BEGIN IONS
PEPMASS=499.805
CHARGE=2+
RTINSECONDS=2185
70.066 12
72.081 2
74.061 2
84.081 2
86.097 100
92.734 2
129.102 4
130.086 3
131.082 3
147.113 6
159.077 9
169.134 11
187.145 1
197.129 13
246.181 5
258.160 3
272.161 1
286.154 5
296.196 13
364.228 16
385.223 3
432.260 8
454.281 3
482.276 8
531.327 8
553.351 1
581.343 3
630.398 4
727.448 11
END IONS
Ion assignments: y1+ (147.113), y2+ (246.181), y3+ (432.260), y4+ (531.327), y5+ (630.398), y6+ (727.448), y6++ (364.228), b2+ (159.077), b3+ (272.161), y1-H2O+ (129.102), y1-NH3+ (130.086), a1+ (74.061), a2+ (131.082), int(PV-CO) (169.134), int(PV) (197.129), int(VW-CO) (258.160), int(VW) (286.154), int(PVV) (296.196), int(VVW) (385.223), int(PVVW) (482.276), int(PVVWV) (581.343), imm(P) (70.066), imm(V) (72.081), imm(K-NH3) (84.081), imm(L/I) (86.097)
Likeliest peptide: TGIPVVWVK
Confidence: confident
Calculated mass: 997.5961 Da | Matched intensity: 97% | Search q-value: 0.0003 | Measured neutral mass: 997.595 Da | Order not shown by the fragments: T1-G2

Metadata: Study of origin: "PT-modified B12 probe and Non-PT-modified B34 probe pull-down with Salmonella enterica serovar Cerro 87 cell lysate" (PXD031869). Origin (species): Salmonella enterica subsp. enterica serovar Cerro. Recorded for this sample: strain: Cerro 87; material: cell lysate pull-down; medium: LB; treatment: PT-modified DNA probe B12 pull-down. Enzyme: trypsin. Which instrument? Q Exactive.